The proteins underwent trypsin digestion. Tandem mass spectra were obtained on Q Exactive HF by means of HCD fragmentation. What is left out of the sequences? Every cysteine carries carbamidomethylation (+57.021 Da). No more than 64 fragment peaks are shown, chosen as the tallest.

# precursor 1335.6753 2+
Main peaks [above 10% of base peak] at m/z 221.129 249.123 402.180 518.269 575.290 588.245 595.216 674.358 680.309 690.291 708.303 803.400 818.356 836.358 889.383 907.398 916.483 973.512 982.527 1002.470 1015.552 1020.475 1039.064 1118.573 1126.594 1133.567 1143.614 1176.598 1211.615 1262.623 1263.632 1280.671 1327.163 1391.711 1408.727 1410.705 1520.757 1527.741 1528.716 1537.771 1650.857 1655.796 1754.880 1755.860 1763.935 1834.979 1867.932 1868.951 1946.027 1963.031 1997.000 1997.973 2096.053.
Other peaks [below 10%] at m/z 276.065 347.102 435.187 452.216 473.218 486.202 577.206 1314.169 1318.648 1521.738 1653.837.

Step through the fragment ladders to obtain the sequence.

Converting the precursor at m/z 1335.6753 (2+) to neutral mass gives 2669.336 Da.

For the y series, read from the C-terminus and start from water plus a proton (19.018):
y(n) 518.269: +499.251 = an open gap
y(n) 575.290: +57.021 = G
y(n) 674.358: +99.068 = V
y(n) 803.400: +129.042 = E
y(n) 916.483: +113.083 = L/I
y(n) 1015.552: +99.069 = V
y(n) 1143.614: +128.062 = Q
y(n) 1280.671: +137.057 = H
y(n) 1408.727: +128.056 = Q
y(n) 1537.771: +129.044 = E
y(n) 1650.857: +113.086 = L/I
y(n) 1763.935: +113.078 = L/I
y(n) 1834.979: +71.044 = A
y(n) 1963.031: +128.052 = Q
From the last y ion to the whole peptide (MH+): 707.31 = an open gap

From a start of one proton (1.007), the b ions read from the N-terminal end:
b2 249.123: +248.116 = a gap, perhaps F + T
b(n) 435.187: +186.064 = a gap, perhaps W, or A + D, or E + G
b(n) 595.216: +160.029 = C(+57.02)
b(n) 708.303: +113.087 = L/I
b(n) 836.358: +128.055 = Q
b(n) 907.398: +71.040 = A
b(n) 1020.475: +113.077 = L/I
b(n) 1133.567: +113.092 = L/I
b(n) 1655.796: +522.229 = an open gap
b(n) 1867.932: +212.136 = a gap, perhaps L/I + V
b(n) 2096.053: +228.121 = a gap, perhaps D + L/I, or E + V

Combined: [gap 248.116][gap 186.064]CLQALLEQHQVLEVG[gap 499.251]. These steps give only the mass of each gap. Read L as L or I.

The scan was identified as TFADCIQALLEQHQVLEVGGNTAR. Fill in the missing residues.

TF accounts for the 248.116 gap (calc. 248.116).
AD accounts for the 186.064 gap (calc. 186.064).
GNTAR accounts for the 499.251 gap (calc. 499.250).
The peptide's calculated mass is 2669.323 Da.

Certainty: 99%
Ions assigned: 518.269 (y5+), 575.290 (y6+), 674.358 (y7+), 803.400 (y8+), 916.483 (y9+), 1015.552 (y10+), 1143.614 (y11+), 1280.671 (y12+), 1408.727 (y13+), 1537.771 (y14+), 1650.857 (y15+), 1763.935 (y16+), 1834.979 (y17+), 1963.031 (y18+), 1118.573 (y20++), 1211.615 (y22++), 249.123 (b2+), 435.187 (b4+), 595.216 (b5+), 708.303 (b6+), 836.358 (b7+), 907.398 (b8+), 1020.475 (b9+), 1133.567 (b10+), 1655.796 (b14+), 1867.932 (b16+), 2096.053 (b18+), 1126.594 (y11-NH3+), 1263.632 (y12-NH3+), 1391.711 (y13-NH3+), 1520.757 (y14-NH3+), 1946.027 (y18-NH3+), 973.512 (y18-NH3++), 577.206 (b5-H2O+), 690.291 (b6-H2O+), 818.356 (b7-H2O+), 889.383 (b8-H2O+), 1002.470 (b9-H2O+), 221.129 (a2+), 680.309 (a6+), 1327.163 (prec-NH3++), 276.065 (internal-DC), 347.102 (internal-ADC), 402.180 (internal-CIQ), 473.218 (internal-CIQA), 1868.951 (b16+ isotope)